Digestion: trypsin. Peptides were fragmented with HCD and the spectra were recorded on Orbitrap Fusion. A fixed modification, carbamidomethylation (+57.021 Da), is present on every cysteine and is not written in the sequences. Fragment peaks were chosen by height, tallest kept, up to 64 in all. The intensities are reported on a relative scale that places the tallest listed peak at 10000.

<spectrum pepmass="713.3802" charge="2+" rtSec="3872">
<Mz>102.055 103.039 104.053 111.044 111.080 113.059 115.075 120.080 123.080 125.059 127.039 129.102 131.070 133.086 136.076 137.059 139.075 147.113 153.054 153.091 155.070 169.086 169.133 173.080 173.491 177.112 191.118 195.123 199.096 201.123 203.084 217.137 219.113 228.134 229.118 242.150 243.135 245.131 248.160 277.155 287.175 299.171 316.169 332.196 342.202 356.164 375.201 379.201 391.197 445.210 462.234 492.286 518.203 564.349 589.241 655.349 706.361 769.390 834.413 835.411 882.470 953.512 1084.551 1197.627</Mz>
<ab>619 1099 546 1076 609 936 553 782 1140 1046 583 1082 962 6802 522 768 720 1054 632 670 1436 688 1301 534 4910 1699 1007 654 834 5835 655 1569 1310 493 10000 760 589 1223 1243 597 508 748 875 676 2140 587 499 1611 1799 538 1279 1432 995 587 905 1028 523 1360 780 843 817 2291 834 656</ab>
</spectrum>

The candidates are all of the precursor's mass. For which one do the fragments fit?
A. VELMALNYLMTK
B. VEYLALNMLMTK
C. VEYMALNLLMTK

Candidate A: VELMALNYLMTK. Counting the matched b and y ions gives 12 for A, 6 for B and 6 for C.

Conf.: 99%
Matched peaks: 147.113 -> y1 | 248.160 -> y2 | 379.201 -> y3 | 492.286 -> y4 | 655.349 -> y5 | 769.390 -> y6 | 882.470 -> y7 | 953.512 -> y8 | 1084.551 -> y9 | 1197.627 -> y10 | 229.118 -> b2 | 342.202 -> b3 | 129.102 -> y1-18 | 201.123 -> a2 | 299.171 -> int. ALN | 316.169 -> int. LMA | 391.197 -> int. LNY | 445.210 -> int. ELMA | 462.234 -> int. ALNY | 102.055 -> E immonium | 104.053 -> M immonium | 136.076 -> Y immonium